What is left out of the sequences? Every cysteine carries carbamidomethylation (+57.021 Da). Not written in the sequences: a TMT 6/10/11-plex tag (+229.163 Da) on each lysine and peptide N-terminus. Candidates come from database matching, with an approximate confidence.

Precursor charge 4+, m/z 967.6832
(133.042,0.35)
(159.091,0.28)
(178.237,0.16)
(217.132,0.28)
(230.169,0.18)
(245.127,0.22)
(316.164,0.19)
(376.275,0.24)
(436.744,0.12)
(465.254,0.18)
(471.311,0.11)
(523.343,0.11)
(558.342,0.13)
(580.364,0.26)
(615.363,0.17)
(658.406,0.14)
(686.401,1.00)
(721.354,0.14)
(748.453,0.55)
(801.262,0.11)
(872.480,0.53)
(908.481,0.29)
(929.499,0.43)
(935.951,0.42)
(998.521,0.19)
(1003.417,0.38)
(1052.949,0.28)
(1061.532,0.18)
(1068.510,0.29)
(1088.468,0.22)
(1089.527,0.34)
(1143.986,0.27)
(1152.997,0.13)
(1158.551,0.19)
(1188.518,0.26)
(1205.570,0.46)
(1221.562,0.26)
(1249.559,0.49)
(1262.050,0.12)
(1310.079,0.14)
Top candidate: LQSGAWGCCPFAQAVCCEDHVHCCPAGFK
Match probability: 0.99
Modified residues: only the fixed ones; Chemical formula: C159[13C]8H249N45[15N]2O47S6; Calculated mass: 3866.7072 Da; Share of listed intensity explained: 83%; Backbone bonds with an ion: 19 of 28; Protein match: G-protein coupled receptors family 2 profile 1 domain-containing protein (GRN, A0ABI7ZKN1); Precursor neutral mass: 3866.704 Da; Order taken from the database: L1-Q2, P10-Q13, C16-D19, H20-V21, P25-A26
Annotation: 133.042 (immonium C(cam)) | 159.091 (immonium W) | 217.132 (internal-PF-CO) | 230.169 (cleaved tag) | 245.127 (internal-PF) | 316.164 (internal-PFA) | 376.275 (y1+) | 471.311 (b2+) | 523.343 (y2+) | 558.342 (b3+) | 580.364 (y3+) | 615.363 (b4+) | 658.406 (a5+) | 686.401 (b5+) | 721.354 (y10++) | 748.453 (y5+) | 872.480 (b6+) | 908.481 (y6+) | 929.499 (b7+) | 1003.417 (y14++) | 1052.949 (y15++) | 1061.532 (a8+) | 1068.510 (y7+) | 1088.468 (y16++) | 1089.527 (b8+) | 1143.986 (y17-NH3++) | 1205.570 (y8+) | 1221.562 (a9+) | 1249.559 (b9+) | 1310.079 (y20++)

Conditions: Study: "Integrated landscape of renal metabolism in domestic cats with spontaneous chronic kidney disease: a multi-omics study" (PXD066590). The sample under study is from Felis catus. Sample conditions: material: kidney cortex. Digestion enzyme: trypsin. Instrument used: Orbitrap Fusion Lumos.